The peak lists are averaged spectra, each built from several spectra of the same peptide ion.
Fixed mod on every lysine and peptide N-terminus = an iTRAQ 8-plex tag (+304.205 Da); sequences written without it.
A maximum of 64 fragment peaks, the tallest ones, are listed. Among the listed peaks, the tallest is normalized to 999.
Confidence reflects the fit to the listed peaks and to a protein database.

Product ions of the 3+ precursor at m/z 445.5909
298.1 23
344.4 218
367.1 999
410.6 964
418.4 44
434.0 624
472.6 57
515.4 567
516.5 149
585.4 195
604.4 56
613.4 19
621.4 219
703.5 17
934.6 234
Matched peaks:
| m/z | ion |
|---|---|
| 515.4 | y4 |
| 367.1 | b4(2+) |
| 410.6 | b5(2+) |
| 934.6 | b6 |
| 585.4 | y5-NH3 |
| 516.5 | y4 13C |
Best match: ADEISNIIR [90%]
Monoisotopic mass: 1333.7508 Da
Matched intensity: 71%
Backbone bonds with an ion: 3 of 8
Protein match: ATP synthase subunit alpha, chloroplastic (atpA, P56757)
Residues: 6-14
Taxon: Arabidopsis thaliana

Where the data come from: Sample organism: Arabidopsis thaliana. Fragmentation mode: CID. Fragment masses are of low resolution, good to about 0.5 m/z.